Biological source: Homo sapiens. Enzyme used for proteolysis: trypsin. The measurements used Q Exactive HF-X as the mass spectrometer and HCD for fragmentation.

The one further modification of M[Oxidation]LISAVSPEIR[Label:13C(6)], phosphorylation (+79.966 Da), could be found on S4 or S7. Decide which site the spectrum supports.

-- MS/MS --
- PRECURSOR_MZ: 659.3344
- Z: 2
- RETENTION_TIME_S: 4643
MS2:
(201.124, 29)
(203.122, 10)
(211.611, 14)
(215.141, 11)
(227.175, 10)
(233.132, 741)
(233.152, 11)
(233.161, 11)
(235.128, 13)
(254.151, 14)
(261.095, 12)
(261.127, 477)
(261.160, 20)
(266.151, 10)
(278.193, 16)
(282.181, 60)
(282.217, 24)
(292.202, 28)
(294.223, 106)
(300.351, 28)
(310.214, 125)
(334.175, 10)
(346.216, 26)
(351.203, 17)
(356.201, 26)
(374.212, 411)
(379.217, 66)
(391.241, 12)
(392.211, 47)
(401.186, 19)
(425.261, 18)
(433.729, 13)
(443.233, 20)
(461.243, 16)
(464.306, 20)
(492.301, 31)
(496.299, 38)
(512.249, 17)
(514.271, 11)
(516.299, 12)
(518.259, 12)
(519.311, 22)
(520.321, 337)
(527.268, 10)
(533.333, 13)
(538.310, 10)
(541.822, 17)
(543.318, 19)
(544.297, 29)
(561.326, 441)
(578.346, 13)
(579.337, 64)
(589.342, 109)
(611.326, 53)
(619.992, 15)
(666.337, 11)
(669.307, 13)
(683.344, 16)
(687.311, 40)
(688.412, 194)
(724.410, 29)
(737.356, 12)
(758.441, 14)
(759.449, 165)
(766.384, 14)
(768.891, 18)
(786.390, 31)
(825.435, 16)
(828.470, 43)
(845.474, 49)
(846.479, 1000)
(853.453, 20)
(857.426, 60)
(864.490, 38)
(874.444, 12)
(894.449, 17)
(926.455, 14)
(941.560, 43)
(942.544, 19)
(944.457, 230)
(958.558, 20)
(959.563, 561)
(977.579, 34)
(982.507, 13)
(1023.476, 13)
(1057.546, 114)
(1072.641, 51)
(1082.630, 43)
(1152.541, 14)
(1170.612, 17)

The modified site is S7, giving M[Oxidation]LISAVS[Phospho]PEIR[Label:13C(6)]. Fits S7, not S4: y5 at 687.311, y6 at 786.390 and y7 at 857.426.

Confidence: 0.99
Identified fragments: int IS = 201.124, int LI = 227.175, a2 = 233.132, b2 = 261.127, y2 = 294.223, b3-CH4SO = 310.214, a3 = 346.216, b3-H2O = 356.201, b3 = 374.212, b4-H2O = 443.233, b4 = 461.243, b5-H2O = 514.271, y4 = 520.321, y5-H3PO4 = 589.342, y5-H2O = 669.307, y5 = 687.311, y6-H3PO4 = 688.412, y7-H3PO4 = 759.449, y6 = 786.390, y8-H3PO4 = 846.479, y7 = 857.426, b9-H3PO4 = 926.455, y8 = 944.457, y9-H3PO4 = 959.563, y9 = 1057.546, y10-H3PO4 = 1072.641, y10 = 1170.612